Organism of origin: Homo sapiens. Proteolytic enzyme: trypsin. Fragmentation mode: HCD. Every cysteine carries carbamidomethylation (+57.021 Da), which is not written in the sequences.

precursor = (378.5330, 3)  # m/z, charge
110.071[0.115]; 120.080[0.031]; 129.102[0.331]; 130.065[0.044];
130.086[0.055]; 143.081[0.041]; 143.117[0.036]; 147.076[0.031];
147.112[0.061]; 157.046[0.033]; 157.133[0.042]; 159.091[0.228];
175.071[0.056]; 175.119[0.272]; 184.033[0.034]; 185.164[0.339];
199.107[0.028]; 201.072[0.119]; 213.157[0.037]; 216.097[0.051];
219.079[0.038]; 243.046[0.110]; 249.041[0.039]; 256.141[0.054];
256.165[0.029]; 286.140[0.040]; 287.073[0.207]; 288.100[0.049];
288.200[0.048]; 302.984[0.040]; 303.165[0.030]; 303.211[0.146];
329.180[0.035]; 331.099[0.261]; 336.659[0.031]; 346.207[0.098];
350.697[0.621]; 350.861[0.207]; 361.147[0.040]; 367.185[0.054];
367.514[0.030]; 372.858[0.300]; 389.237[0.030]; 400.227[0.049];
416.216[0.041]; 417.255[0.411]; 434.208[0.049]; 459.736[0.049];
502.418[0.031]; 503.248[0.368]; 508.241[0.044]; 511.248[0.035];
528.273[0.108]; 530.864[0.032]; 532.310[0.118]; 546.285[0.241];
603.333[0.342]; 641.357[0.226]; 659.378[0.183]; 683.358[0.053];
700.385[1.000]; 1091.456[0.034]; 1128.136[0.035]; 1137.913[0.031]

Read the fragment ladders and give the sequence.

The neutral mass is 1132.577 Da for the 3+ precursor at m/z 378.5330.

Series: y; read from: C-terminus; start: water plus a proton (19.018):
y1 175.119: +156.101 = R
y2 303.211: +128.092 = K
y3 417.255: +114.044 = N
y4 603.333: +186.078 = W
y5 700.385: +97.052 = P
Beyond the last y ion, up to the whole peptide (MH+): 433.20 = an open gap

b-ion series, N-terminus onward, starting at 1.007 (a proton):
b ion 303.165: +302.158 = an open gap
b ion 434.208: +131.043 = M

That gives <302.158>MPWNKR; these steps do not settle the rest.

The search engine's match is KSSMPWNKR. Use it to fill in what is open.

KSS weighs 302.159, for the gap of 302.158.
The peptide's calculated mass is 1132.581 Da.

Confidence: near certain, 99%
Assigned peaks: [(175.119, "y1"), (303.211, "y2"), (417.255, "y3"), (603.333, "y4"), (700.385, "y5"), (350.697, "y5^2"), (416.216, "y6^2"), (459.736, "y7^2"), (503.248, "y8^2"), (303.165, "b3"), (434.208, "b4"), (400.227, "y3-NH3"), (683.358, "y5-NH3"), (199.107, "b2-NH3"), (286.140, "b3-NH3"), (143.081, "b3-H2O^2"), (372.858, "prec-NH3^3"), (147.076, "int SS-CO"), (175.071, "int SS"), (219.079, "int SM"), (159.091, "Imm-W")]